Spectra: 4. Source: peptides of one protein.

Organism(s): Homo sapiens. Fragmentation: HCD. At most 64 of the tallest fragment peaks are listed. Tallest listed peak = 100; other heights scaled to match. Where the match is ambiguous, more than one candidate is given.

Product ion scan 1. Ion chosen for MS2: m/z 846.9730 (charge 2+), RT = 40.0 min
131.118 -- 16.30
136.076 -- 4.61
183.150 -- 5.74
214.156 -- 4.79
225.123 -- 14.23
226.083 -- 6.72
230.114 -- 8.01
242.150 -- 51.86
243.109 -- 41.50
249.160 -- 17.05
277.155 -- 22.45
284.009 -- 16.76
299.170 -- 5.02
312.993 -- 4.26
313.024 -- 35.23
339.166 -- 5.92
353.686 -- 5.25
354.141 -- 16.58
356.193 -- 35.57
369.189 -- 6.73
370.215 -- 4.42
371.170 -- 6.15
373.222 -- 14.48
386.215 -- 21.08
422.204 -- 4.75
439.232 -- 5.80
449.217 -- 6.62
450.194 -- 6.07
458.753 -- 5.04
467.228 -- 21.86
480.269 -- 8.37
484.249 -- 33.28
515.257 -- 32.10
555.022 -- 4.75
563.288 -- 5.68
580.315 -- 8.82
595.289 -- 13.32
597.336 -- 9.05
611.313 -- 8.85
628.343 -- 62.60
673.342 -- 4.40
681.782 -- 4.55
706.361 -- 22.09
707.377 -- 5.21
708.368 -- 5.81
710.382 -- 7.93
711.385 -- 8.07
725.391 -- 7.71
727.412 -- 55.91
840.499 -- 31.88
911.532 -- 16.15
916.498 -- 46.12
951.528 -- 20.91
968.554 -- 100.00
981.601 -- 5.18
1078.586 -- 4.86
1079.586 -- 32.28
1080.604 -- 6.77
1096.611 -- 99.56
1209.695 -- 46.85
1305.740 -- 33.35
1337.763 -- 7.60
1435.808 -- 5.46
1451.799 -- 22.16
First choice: LQNQLQGAIVIERPN 99%
Peak assignments: 968.554 (y9), 1096.611 (y10), 628.343 (y5), 727.412 (y6), 242.150 (b2), 1209.695 (y11), 243.109 (internal QN), 356.193 (b3), 484.249 (b4), 1079.586 (y10-NH3), 515.257 (y4), 840.499 (y7), 1451.799 (y13), 467.228 (b4-NH3), 386.215 (y3), 951.528 (y9-NH3), 911.532 (y8), 225.123 (b2-NH3), 597.336 (b5), 611.313 (y5-NH3), 580.315 (b5-NH3), 230.114 (y2), 710.382 (y6-NH3), 725.391 (b6), 1337.763 (y12), 369.189 (y3-NH3), 371.170 (internal QNQ), 339.166 (b3-NH3), 708.368 (b6-NH3), 707.377 (b6-H2O), 299.170 (internal LQG), 214.156 (a2)

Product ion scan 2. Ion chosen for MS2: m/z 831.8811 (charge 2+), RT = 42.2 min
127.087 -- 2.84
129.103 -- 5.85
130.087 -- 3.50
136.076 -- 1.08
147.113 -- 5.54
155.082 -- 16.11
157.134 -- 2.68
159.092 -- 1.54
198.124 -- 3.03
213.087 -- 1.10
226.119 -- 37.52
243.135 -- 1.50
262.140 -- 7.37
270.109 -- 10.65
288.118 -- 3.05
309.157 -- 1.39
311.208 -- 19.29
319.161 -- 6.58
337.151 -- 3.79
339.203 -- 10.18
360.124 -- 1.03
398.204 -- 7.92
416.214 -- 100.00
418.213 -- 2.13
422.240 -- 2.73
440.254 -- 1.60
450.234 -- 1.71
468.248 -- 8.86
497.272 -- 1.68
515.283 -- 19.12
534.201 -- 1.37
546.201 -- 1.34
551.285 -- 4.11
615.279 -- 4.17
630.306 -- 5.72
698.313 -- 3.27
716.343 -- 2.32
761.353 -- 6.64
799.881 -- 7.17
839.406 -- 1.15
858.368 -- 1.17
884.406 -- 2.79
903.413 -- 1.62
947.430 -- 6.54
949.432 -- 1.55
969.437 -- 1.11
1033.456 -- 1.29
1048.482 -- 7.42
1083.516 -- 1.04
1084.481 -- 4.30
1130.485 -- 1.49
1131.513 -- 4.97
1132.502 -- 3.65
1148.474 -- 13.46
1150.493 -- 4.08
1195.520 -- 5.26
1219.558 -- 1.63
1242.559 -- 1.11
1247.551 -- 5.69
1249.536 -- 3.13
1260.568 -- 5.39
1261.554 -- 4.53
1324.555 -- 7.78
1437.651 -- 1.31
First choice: PGAIEM(ox)TWMDVPGDK 99%
Peak assignments: 416.214 (y4), 226.119 (b3), 311.208 (a4), 515.283 (y5), 155.082 (b2), 1148.474 (b10), 270.109 (internal PGD), 339.203 (b4), 468.248 (b5), 398.204 (y4-H2O), 1324.555 (y11), 1048.482 (y9), 262.140 (y2), 799.881 (prec-CH4SO++), 761.353 (y7), 319.161 (y3), 947.430 (y8), 129.103 (y1-H2O), 630.306 (y6), 1247.551 (b11), 147.113 (y1), 1195.520 (y10), 1131.513 (y10-CH4SO), 1084.481 (b10-CH4SO), 615.279 (b6), 551.285 (b6-CH4SO), 130.087 (y1-NH3), 698.313 (b7-H2O), 198.124 (a3), 127.087 (a2), 884.406 (b8-H2O), 450.234 (b5-H2O), 497.272 (y5-H2O), 1219.558 (a11), 440.254 (a5), 159.092 (immonium W), 243.135 (internal IE), 534.201 (internal TWMD), 1437.651 (y12), 1033.456 (b9)

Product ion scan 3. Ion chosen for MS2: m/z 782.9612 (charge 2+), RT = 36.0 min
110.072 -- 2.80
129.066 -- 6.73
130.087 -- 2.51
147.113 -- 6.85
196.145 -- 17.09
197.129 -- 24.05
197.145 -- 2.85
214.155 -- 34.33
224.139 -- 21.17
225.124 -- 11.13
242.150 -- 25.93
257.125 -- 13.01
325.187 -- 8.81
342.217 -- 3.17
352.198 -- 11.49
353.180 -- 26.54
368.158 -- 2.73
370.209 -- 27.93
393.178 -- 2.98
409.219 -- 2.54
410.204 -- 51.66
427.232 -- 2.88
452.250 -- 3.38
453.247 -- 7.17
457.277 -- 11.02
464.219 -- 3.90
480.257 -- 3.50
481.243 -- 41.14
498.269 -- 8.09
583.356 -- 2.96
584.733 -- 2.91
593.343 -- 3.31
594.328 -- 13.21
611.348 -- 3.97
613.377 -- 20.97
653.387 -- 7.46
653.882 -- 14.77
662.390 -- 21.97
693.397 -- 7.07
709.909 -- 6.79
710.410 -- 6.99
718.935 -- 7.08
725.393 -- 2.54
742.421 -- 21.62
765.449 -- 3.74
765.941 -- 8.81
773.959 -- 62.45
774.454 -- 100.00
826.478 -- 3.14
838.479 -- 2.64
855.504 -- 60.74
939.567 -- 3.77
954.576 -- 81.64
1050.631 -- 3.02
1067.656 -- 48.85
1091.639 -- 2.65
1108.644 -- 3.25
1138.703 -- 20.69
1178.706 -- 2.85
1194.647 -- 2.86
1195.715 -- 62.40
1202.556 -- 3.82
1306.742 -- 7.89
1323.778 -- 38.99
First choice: QLQGAIVIERPNVK 99%
Peak assignments: 774.454 (prec-NH3++), 954.576 (y8), 773.959 (prec-H2O++), 1195.715 (y11), 855.504 (y7), 410.204 (b4-NH3), 1067.656 (y9), 481.243 (b5-NH3), 1323.778 (y12), 214.155 (a2), 370.209 (b3), 353.180 (b3-NH3), 242.150 (b2), 662.390 (y12++), 742.421 (y6), 224.139 (b2-H2O), 613.377 (y5), 1138.703 (y10), 653.882 (y12-NH3++), 594.328 (b6-NH3), 257.125 (internal QGA), 352.198 (b3-H2O), 225.124 (b2-NH3), 457.277 (y4), 498.269 (b5), 1306.742 (y12-NH3), 653.387 (y12-H2O++), 718.935 (y13++), 693.397 (b7-NH3), 710.410 (b13++ isotope), 147.113 (y1), 709.909 (b13++), 129.066 (internal GA), 611.348 (b6), 480.257 (b5-H2O), 593.343 (b6-H2O), 1108.644 (b10), 342.217 (a3), 1050.631 (y9-NH3), 583.356 (a6), 427.232 (b4), 838.479 (y7-NH3), 409.219 (b4-H2O), 725.393 (y6-NH3), 130.087 (y1-NH3)

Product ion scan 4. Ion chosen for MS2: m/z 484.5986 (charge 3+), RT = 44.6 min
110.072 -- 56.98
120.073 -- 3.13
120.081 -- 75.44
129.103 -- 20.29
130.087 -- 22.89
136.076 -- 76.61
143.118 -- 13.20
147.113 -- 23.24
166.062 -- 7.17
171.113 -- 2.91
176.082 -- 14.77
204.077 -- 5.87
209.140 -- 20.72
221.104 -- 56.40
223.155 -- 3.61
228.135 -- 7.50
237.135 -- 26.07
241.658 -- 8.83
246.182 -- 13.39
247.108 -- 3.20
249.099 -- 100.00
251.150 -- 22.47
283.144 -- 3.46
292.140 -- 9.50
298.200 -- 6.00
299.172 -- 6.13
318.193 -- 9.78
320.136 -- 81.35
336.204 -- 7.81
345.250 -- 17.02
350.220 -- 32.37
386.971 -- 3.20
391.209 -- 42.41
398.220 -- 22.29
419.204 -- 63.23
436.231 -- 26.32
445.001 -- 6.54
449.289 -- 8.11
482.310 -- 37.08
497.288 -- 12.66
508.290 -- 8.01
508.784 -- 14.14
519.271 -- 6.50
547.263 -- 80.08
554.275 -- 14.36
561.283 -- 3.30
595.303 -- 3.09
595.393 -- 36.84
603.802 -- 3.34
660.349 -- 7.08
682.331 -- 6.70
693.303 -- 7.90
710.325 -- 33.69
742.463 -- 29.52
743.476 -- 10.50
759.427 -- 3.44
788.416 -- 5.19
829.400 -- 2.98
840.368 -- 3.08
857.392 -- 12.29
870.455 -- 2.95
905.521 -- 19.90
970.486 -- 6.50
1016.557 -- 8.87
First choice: (pyro)-QHAVQYFLHVVK 99%
Peak assignments: 249.099 (b2), 320.136 (b3), 547.263 (b5), 136.076 (immonium Y), 120.081 (immonium F), 419.204 (b4), 110.072 (immonium H), 221.104 (a2), 391.209 (a4), 482.310 (y4), 595.393 (y5), 710.325 (b6), 350.220 (internal LHV), 742.463 (y6), 436.231 (internal HAVQ), 237.135 (internal HV), 147.113 (y1), 130.087 (y1-NH3), 251.150 (internal LH), 398.220 (internal FLH), 209.140 (internal HV-CO), 129.103 (y1-H2O), 905.521 (y7), 345.250 (y3), 554.275 (b9++), 508.784 (y8-NH3++), 246.182 (y2), 143.118 (internal AV-CO), 497.288 (internal FLHV), 857.392 (b7), 292.140 (a3), 1016.557 (y8-NH3), 241.658 (y4++), 449.289 (internal LHVV), 693.303 (b6-NH3), 336.204 (internal HVV), 228.135 (internal VQ), 682.331 (a6), 519.271 (a5), 970.486 (b8), 299.172 (internal AVQ), 298.200 (y5++), 223.155 (internal LH-CO), 603.802 (b10++), 561.283 (internal YFLH), 840.368 (b7-NH3), 829.400 (a7), 171.113 (internal AV)

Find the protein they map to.
Vacuolar protein sorting-associated protein 4B (VPS4B, O75351).

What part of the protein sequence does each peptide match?
QHAVQYFLHVVK (35-46), LQNQLQGAIVIERPN (116-130), QLQGAIVIERPNVK (119-132), PGAIEMTWMDVPGDK (389-403).

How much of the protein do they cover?
44 of 444 residues, which is 10%.